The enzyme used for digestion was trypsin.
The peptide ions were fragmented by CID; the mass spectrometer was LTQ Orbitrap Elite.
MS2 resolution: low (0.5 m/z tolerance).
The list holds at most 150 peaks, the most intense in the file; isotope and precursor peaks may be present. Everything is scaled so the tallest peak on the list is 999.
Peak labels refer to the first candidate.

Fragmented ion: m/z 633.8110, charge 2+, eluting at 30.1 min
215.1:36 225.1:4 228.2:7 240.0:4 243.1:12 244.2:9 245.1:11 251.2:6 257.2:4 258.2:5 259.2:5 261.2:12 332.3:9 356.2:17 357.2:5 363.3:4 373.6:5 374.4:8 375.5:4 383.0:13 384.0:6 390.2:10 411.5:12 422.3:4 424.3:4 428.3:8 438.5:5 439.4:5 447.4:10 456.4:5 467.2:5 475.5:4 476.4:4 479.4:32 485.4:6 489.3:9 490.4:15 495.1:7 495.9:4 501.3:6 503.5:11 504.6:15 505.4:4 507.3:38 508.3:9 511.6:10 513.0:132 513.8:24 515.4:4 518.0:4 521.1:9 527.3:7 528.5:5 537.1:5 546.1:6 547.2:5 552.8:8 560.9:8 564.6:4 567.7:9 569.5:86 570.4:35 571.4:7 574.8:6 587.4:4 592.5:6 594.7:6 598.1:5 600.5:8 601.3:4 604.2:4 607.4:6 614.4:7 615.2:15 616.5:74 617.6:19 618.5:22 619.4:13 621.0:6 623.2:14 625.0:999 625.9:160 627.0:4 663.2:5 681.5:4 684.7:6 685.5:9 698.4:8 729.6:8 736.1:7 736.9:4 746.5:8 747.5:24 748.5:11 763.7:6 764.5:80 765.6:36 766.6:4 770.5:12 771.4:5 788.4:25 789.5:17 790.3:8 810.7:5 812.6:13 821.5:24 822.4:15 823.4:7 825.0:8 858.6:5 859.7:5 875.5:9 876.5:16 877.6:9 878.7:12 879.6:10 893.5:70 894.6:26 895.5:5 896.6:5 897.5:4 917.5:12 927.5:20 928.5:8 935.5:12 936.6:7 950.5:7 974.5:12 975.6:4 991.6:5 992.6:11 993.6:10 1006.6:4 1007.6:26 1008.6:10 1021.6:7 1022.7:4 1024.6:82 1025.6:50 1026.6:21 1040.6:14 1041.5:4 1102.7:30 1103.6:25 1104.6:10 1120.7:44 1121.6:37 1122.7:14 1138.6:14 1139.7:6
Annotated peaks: 215.1 a2+ | 479.4 y4+ | 513.0 y8++ | 569.5 y9++ | 618.5 y5-NH3+ | 625.0 prec-H2O++ | 747.5 y6-NH3+ | 748.5 y6-NH3+ isotope | 764.5 y6+ | 765.6 y6+ isotope | 788.4 b6+ | 893.5 y7+ | 894.6 y7+ isotope | 1007.6 y8-NH3+ | 1008.6 y8-NH3+ isotope | 1024.6 y8+ | 1025.6 y8+ isotope | 1102.7 b9-H2O+
Rank 1: EIMEERFGQK (very high)
Molecular formula: C54H87N15O18S | Matched intensity: 55% | Backbone bonds with an ion: 5 of 9 | Protein match: Methylcytosine dioxygenase TET2 (TET2, Q6N021) | Location: 1162-1171 | Order not shown by the fragments: E5-R6, F7-K10